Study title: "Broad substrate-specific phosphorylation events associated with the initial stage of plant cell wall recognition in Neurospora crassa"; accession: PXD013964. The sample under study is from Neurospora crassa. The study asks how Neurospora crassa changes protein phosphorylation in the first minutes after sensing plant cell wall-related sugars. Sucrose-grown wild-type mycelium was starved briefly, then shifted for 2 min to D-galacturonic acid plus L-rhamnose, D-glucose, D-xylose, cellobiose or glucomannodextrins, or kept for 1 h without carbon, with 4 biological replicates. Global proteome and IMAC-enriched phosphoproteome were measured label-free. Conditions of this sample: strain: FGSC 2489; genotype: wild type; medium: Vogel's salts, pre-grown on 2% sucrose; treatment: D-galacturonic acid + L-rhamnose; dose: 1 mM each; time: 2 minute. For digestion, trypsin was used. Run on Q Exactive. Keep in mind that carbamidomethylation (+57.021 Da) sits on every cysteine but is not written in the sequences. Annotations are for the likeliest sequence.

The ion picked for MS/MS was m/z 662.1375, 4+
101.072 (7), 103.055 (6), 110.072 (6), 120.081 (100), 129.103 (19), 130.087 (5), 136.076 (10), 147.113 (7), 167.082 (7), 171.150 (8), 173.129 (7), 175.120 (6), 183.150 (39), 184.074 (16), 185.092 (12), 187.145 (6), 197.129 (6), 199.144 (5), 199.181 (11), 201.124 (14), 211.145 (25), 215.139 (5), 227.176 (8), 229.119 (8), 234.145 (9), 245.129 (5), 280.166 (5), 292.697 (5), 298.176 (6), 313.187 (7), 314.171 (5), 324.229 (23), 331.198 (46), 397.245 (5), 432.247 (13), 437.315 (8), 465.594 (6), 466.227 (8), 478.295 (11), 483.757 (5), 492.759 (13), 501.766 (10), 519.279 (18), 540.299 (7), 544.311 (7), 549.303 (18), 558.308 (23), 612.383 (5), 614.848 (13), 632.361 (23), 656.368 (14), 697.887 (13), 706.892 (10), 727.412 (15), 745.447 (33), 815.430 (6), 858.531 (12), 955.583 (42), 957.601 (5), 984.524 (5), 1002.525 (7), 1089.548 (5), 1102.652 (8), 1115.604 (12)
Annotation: 147.113 y1 +K, 234.145 y2 +S, 331.198 y3 +P, 432.247 y4 +T, 519.279 y5 +S, 632.361 y6 +I, 745.447 y7 +L, 858.531 y8 +I, 955.583 y9 +P, 478.295 y9++, 1102.652 y10 +F, 612.383 b5, 727.412 b6 +D, 1002.525 b9 +STS, 501.766 b9++, 1115.604 b10 +L, 558.308 b10++, 614.848 b11++ +L, 129.103 y1-H2O, 130.087 y1-NH3, 313.187 y3-H2O, 314.171 y3-NH3, 492.759 b9-H2O++, 549.303 b10-H2O++, 656.368 b12-H2O++, 706.892 b13-H2O++, 167.082 internal PS-H2O, 173.129 internal SL-CO, 183.150 internal PI-CO, 185.092 internal PS, 187.145 internal LT-CO, 197.129 internal LT-H2O, 199.181 internal LL-CO, 201.124 internal SL, 211.145 internal PI, 215.139 internal LT, 227.176 internal LL, 229.119 internal ID, 245.129 internal FP, 324.229 internal PIL, 437.315 internal PILI, 120.081 immonium F
ID: RKDVIDSTSLLTTLFPILISTPSK
Confidence: 0.99
Modified residues: none
Chemical formula: C120H205N29O37
Calculated mass: 2644.5051 Da
Precursor error: +6.0 ppm
Matched intensity: 82%
Backbone bonds with an ion: 15 of 23
Observed mass: 2644.521 Da
Order not shown by the fragments: R1-I5, S7-S9, T12-L14